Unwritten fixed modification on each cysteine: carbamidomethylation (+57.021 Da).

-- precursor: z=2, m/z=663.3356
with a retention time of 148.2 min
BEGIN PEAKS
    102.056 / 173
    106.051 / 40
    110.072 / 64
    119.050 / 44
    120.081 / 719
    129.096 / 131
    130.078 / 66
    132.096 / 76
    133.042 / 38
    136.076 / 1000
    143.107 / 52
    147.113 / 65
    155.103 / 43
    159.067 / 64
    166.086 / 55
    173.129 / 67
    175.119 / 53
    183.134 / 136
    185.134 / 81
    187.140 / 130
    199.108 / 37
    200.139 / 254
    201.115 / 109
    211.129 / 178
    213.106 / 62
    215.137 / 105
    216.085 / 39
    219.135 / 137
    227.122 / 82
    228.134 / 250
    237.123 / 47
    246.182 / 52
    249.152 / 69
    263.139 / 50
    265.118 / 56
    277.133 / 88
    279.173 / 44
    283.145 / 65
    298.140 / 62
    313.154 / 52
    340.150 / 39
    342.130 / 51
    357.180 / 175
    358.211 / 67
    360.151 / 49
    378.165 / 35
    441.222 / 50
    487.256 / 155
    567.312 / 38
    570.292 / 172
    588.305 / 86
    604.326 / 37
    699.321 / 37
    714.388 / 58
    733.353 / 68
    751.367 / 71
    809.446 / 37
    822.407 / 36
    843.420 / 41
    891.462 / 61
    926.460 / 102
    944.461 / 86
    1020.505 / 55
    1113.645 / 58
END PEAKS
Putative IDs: {"NLEPLFETYLS": "99%"}
Mods: none | Monoisotopic mass: 1324.6551 Da | Mass error: +1.2 ppm | Cleavages seen: 8 of 10 | Measured neutral mass: 1324.657 Da | Order not shown by the fragments: N1-L2, P4-L5
Identified fragments: Imm-E 102.056; y1 106.051; Imm-F 120.081; Imm-Y 136.076; a2 200.139; y2 219.135; b2 228.134; TY-CO internal 237.123; TY internal 265.118; b3-NH3 340.150; b3 357.180; PLF internal 358.211; FET internal 378.165; EPLF internal 487.256; b5 567.312; PLFET internal 588.305; b6 714.388; PLFETY internal 751.367; b7 843.420; b8-H2O 926.460; b8 944.461

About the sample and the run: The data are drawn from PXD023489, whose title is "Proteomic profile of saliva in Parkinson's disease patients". The sample under study is from Homo sapiens. The sample: material: saliva. Protein cleavage by trypsin. Data acquired on Q Exactive.